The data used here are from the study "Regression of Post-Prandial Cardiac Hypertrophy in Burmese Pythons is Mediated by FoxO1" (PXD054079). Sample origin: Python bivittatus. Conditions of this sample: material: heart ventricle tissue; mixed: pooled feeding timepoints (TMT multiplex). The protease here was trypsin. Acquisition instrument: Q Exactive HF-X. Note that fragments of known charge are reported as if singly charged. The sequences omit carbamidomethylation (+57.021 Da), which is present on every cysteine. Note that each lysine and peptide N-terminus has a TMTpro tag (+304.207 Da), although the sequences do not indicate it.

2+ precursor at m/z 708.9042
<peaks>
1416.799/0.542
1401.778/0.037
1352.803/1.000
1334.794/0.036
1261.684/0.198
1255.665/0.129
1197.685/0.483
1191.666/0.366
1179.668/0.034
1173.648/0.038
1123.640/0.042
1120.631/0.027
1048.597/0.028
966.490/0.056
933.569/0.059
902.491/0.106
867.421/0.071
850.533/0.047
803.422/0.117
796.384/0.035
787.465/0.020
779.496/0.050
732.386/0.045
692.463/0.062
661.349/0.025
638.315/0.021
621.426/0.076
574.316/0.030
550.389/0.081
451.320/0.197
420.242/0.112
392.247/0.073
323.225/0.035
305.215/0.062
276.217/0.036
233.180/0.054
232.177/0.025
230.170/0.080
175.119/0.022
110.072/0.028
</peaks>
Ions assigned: 451.320 (y1 +K), 550.389 (y2 +V), 621.426 (y3 +A), 692.463 (y4 +A), 779.496 (y5 +S), 850.533 (y6 +A), 420.242 (b1 +D), 638.315 (b3 +M(+15.99)A), 796.384 (b5 +SA), 867.421 (b6 +A), 966.490 (b7 +V), 933.569 (y7-CH4SO), 574.316 (b3-CH4SO), 661.349 (b4-CH4SO), 732.386 (b5-CH4SO), 803.422 (b6-CH4SO), 902.491 (b7-CH4SO), 392.247 (a1), 1416.799 (precursor), 305.215 (whole tag)
Proposed sequence: DM(+15.99)ASAAVK - 99%
Modified residues: oxidation on M2
Elemental formula: C48[13C]14H107N11[15N]4O19S
Calculated mass: 1415.7939 Da
Precursor mass error: -0.1 ppm
Share of listed intensity explained: 41%
Bond coverage: 7 of 7
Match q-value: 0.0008
Organism: Python bivittatus
Neutral mass: 1415.794 Da
Residues the ladder does not order: none